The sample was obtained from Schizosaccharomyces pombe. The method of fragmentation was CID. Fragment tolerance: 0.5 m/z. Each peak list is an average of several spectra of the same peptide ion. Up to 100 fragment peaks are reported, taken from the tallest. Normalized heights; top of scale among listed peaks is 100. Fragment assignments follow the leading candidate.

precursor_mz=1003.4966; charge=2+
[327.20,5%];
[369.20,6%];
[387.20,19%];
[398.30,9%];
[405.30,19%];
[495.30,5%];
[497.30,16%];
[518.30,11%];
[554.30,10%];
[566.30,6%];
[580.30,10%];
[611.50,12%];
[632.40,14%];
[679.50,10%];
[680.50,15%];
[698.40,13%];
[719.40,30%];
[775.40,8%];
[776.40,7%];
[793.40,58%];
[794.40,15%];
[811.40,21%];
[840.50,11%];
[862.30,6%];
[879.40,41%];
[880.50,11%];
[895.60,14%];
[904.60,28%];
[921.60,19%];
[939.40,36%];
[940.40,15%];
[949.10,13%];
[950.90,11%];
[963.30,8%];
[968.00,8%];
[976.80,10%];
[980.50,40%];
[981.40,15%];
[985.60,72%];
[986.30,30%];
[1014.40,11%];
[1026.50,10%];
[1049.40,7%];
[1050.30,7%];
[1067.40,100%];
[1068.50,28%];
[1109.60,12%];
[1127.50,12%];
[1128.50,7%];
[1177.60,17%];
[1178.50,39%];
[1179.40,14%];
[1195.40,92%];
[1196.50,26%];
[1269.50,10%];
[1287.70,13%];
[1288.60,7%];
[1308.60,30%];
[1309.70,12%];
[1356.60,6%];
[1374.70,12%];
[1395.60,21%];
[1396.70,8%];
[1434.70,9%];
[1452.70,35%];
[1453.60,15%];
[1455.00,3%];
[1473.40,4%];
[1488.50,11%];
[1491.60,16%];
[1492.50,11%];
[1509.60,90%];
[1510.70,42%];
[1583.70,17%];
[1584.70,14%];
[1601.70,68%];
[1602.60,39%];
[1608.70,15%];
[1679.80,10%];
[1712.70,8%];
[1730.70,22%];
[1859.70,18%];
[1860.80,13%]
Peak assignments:
405.30,y3
518.30,y4
632.40,y5
719.40,y6
879.40,y7
980.50,y8
1067.40,y9
1195.40,y10
1308.60,y11
1395.60,y12
1452.70,y13
1509.60,y14
1608.70,y15
1679.80,y16
840.50,y16(2+)
904.60,y17(2+)
327.20,b3
398.30,b4
497.30,b5
554.30,b6
611.50,b7
698.40,b8
811.40,b9
939.40,b10
1026.50,b11
1127.50,b12
1287.70,b13
1374.70,b14
1488.50,b15
1601.70,b16
1730.70,b17
1859.70,b18
387.20,y3-H2O
862.30,y7-NH3
963.30,y8-NH3
1049.40,y9-H2O
1434.70,y13-H2O
1491.60,y14-H2O
680.50,b8-H2O
793.40,b9-H2O
921.60,b10-H2O
1109.60,b12-H2O
1269.50,b13-H2O
1356.60,b14-H2O
1583.70,b16-H2O
1712.70,b17-H2O
880.50,y7+i
940.40,b10+i
981.40,y8+i
1068.50,y9+i
1128.50,b12+i
1196.50,y10+i
1288.60,b13+i
1309.70,y11+i
1396.70,y12+i
1453.60,y13+i
1492.50,y14-H2O+i
1510.70,y14+i
1602.60,b16+i
1860.80,b18+i
Proposed peptides:
#1 VVQAVGGSIQSTC(cam)SNIEEK	0.99
Formula: C82H140N24O32S | Theoretical neutral mass: 2004.9786 Da | Bonds covered: 17 of 18